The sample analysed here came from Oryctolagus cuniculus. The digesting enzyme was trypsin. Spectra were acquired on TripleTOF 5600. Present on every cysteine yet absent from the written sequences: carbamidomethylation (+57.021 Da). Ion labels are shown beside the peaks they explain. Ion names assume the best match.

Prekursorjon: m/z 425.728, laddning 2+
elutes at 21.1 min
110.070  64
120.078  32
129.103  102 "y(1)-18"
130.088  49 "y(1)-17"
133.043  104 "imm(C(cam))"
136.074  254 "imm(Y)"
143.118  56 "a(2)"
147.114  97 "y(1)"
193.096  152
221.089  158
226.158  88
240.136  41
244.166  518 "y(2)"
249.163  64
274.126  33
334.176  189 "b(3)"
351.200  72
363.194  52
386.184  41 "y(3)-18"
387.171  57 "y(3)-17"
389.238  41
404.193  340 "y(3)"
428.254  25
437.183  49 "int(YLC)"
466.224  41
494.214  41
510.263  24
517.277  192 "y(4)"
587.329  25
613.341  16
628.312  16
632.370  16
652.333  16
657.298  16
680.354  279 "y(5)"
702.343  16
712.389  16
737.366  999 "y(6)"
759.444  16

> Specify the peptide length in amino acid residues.
A total of 7 residues.

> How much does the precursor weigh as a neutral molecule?
849.441 Da, i.e. (m/z − 1.00728) × 2.

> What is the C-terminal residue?
K, lysine.

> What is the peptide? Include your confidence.
IGYLCPK
How sure: confident